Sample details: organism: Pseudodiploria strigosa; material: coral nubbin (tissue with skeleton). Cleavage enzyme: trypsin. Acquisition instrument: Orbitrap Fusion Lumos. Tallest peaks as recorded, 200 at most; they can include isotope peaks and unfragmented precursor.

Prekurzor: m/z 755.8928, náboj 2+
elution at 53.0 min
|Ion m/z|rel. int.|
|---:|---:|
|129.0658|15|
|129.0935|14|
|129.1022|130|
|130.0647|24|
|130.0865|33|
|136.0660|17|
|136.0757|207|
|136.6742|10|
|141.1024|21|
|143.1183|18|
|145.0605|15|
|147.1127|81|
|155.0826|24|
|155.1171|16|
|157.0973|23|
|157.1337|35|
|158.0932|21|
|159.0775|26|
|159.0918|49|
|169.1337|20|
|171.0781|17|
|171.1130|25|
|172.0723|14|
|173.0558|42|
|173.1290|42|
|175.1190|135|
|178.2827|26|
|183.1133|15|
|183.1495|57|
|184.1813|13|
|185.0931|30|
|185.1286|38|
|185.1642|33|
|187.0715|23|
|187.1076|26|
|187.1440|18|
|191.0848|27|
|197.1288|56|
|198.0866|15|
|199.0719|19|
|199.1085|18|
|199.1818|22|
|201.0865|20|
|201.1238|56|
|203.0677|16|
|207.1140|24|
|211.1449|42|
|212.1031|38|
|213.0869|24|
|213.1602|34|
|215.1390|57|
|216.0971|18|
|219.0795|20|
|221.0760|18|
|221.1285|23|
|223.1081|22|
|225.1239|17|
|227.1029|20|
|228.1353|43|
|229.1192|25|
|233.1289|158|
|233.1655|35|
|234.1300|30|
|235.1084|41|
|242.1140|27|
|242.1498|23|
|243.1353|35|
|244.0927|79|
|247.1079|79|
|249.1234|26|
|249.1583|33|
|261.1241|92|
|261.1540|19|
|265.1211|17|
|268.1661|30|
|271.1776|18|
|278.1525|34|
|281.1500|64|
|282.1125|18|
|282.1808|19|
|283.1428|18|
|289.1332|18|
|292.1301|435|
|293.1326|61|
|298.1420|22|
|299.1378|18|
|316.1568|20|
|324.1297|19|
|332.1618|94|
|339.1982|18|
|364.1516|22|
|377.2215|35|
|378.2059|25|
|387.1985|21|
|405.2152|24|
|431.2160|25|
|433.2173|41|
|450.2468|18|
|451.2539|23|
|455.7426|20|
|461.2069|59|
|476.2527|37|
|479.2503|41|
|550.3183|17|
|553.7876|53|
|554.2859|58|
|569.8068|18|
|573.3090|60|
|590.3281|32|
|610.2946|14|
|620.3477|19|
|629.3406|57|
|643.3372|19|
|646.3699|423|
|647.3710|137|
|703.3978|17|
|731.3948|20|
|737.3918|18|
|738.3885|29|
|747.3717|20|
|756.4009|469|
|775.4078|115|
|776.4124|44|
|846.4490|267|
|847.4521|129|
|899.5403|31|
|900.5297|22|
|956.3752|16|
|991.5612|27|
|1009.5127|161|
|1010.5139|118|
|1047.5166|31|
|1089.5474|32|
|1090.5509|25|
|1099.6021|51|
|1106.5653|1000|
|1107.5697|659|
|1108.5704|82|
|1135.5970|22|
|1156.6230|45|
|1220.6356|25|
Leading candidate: SGFLPYAEPVFQR (confidence 99%)
PTMs: none | Chemical formula: C72H103N17O19 | Calculated monoisotopic mass: 1509.7616 Da | Explained intensity: 62% | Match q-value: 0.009 | Precursor neutral mass: 1509.771 Da
Assigned peaks: y1 175.1190 | y3 450.2468 | y5 646.3699 | y6 775.4078 | y7 846.4490 | y8 1009.5127 | y9 1106.5653 | y9++ 553.7876 | b2 145.0605 | b3 292.1301 | b4 405.2152 | y1-NH3 158.0932 | y3-NH3 433.2173 | y5-NH3 629.3406 | y9-NH3 1089.5474 | b4-H2O 387.1985 | a4 377.2215 | parent-NH3++ 747.3717 | PV-CO internal 169.1337 | LP-CO internal 183.1495 | PV internal 197.1288 | EP-CO internal 199.1085 | AE internal 201.0865 | YA-CO internal 207.1140 | LP internal 211.1449 | EP internal 227.1029 | PY-CO internal 233.1289 | YA internal 235.1084 | PY internal 261.1241 | AEP internal 298.1420 | PYA internal 332.1618 | YAE internal 364.1516 | PYAE internal 461.2069 | Y immonium 136.0757 | PY-CO internal M+1 234.1300 | b3 M+1 293.1326 | y9++ M+1 554.2859 | y5 M+1 647.3710 | y6 M+1 776.4124 | y7 M+1 847.4521 | y8 M+1 1010.5139 | y9-NH3 M+1 1090.5509 | y9 M+1 1107.5697 | y9 M+2 1108.5704